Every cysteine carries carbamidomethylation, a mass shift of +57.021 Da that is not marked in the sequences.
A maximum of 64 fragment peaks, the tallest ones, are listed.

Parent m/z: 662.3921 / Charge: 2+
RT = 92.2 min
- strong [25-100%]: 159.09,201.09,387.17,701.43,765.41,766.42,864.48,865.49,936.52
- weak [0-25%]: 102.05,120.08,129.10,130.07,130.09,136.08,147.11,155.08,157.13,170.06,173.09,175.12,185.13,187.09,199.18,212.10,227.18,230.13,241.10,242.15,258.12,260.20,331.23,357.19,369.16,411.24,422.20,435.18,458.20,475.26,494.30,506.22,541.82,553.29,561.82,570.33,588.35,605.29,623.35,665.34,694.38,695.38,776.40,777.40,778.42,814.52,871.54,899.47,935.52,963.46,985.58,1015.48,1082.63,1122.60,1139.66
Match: ALGPNGILINVSR
Confidence: 99%
Lower-ranked matches: none close
Mods: none | Formula: C58H102N18O17 | Precursor mass error: +2.0 ppm | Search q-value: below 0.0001 | Order not shown by the fragments: A1-L2, N10-S12
Peak annotations: 157.13 a_2, 175.12 y_1, 185.13 b_2, 242.15 b_3, 475.26 y_4, 541.82 y_10²⁺, 561.82 y_11-NH3²⁺, 570.33 y_11²⁺, 588.35 y_5, 623.35 b_7, 701.43 y_6, 814.52 y_7, 871.54 y_8, 985.58 y_9, 1082.63 y_10, 1139.66 y_11
Probably mixed in: AEWAVAAEYAIK (2+, m/z 661.34): 147.11 y_1, 201.09 b_2, 260.20 y_2, 331.23 y_3, 387.17 b_3, 458.20 b_4, 494.30 y_4, 694.38 y_6, 765.41 y_7, 864.48 y_8, 935.52 y_9

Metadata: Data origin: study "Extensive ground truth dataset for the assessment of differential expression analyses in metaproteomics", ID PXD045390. Protease: trypsin. Instrument = Orbitrap Exploris 480; fragmentation = HCD.